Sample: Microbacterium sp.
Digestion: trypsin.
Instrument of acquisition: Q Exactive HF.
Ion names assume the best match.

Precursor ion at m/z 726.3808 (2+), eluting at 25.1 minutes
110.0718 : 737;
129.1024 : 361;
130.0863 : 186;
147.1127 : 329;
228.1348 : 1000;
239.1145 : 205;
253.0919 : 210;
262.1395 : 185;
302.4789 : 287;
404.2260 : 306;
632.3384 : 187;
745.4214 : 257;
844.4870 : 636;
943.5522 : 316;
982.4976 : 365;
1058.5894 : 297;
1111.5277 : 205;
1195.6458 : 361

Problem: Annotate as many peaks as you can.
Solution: 404.2260 (y4); 632.3384 (y6 +ID); 745.4214 (y7 +I); 844.4870 (y8 +V); 943.5522 (y9 +V); 1058.5894 (y10 +D); 1195.6458 (y11 +H); 239.1145 (b2-18); 253.0919 (HD internal); 110.0718 (imm H)

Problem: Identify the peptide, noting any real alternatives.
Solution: QQHDVVIIDTAGR (very strong, 99%)

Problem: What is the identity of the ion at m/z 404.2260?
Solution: Peak m/z 404.2260 -> y4: the last 4 residues (TAGR), charge 1+.

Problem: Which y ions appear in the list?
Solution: y4, y6, y7, y8, y9, y10 and y11.

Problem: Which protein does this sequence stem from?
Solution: Signal recognition particle protein (ffh, A0AAD3ZZP9, Microbacterium maritypicum), residues 186 to 198.